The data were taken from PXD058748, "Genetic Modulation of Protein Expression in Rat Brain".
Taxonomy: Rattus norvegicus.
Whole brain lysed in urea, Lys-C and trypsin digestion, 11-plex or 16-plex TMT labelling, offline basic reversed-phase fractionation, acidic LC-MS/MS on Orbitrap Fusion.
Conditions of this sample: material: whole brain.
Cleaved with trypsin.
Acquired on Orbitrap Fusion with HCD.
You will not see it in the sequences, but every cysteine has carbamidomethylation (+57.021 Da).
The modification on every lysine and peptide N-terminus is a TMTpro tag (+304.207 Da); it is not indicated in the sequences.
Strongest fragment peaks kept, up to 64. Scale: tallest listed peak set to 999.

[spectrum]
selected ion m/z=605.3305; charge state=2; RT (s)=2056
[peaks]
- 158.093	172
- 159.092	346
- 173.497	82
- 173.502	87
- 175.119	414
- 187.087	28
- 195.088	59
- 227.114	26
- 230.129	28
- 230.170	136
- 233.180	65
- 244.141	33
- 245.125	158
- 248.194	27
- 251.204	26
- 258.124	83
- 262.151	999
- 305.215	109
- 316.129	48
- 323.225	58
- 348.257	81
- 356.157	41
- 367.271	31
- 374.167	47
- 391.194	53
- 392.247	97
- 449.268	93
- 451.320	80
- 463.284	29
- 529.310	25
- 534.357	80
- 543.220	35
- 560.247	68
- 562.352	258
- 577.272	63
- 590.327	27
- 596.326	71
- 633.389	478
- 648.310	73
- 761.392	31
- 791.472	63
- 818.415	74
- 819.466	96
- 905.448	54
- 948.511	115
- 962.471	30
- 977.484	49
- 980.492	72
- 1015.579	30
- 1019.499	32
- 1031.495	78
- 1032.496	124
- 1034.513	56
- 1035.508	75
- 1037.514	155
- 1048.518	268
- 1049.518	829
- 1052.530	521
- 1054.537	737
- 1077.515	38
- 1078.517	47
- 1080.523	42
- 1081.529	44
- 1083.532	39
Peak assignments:
| m/z | ion |
|---|---|
| 262.151 | y2 |
| 633.389 | b4 |
| 175.119 | y1 |
| 159.092 | imm. W |
| 562.352 | b3 |
| 158.093 | y1-NH3 |
| 245.125 | y2-NH3 |
| 948.511 | b6 |
| 305.215 | cleaved tag |
| 392.247 | b1 |
| 819.466 | b5 |
| 449.268 | b2 |
| 258.124 | int(AW) |
| 534.357 | a3 |
| 818.415 | y7 |
| 648.310 | y5 |
| 596.326 | p-H2O++ |
| 560.247 | y4-NH3 |
| 577.272 | y4 |
| 791.472 | a5 |
| 391.194 | y3 |
| 316.129 | int(WE) |
| 374.167 | y3-NH3 |
| 244.141 | y2-H2O |
| 761.392 | y6 |
| 230.129 | int(AW-CO) |
Best candidate: SGLAWESR
P(correct): 99%
Close rivals: nothing close
PTMs: only the fixed ones; Molecular formula: C47[13C]7H85N13[15N]2O16; Theoretical neutral mass: 1208.6474 Da; Precursor error: -0.8 ppm; Intensity explained: 49%; Cleavages seen: 7 of 7; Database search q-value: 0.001; Protein match: Chondroitin sulfate proteoglycan 5 (Cspg5, Q9ERQ6); Location: 48-55; Organism: Rattus norvegicus; Measured neutral mass: 1208.646 Da; Residues the ladder does not order: none